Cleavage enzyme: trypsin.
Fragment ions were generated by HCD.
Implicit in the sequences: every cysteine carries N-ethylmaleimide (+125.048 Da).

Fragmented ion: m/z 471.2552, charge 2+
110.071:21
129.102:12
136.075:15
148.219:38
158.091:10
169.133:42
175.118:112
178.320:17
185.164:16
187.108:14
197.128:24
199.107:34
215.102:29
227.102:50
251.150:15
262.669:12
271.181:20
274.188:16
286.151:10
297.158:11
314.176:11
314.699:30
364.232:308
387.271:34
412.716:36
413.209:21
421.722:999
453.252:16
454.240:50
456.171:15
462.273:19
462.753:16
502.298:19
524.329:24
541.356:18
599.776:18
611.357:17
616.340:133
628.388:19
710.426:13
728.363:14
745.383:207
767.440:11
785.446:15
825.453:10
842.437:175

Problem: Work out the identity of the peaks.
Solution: y1+ = 175.118, y2+ = 274.188, y3+ = 387.271, y4+ = 502.298, y5+ = 616.340, y6+ = 745.383, y7+ = 842.437, y7++ = 421.722, b2+ = 197.128, y1-NH3+ = 158.091, y6-NH3+ = 728.363, y7-H2O++ = 412.716, y7-NH3++ = 413.209, a2+ = 169.133, PE-CO internal = 199.107, PE internal = 227.102, PEND internal = 456.171

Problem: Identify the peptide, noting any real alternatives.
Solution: VPENDLVR [99%]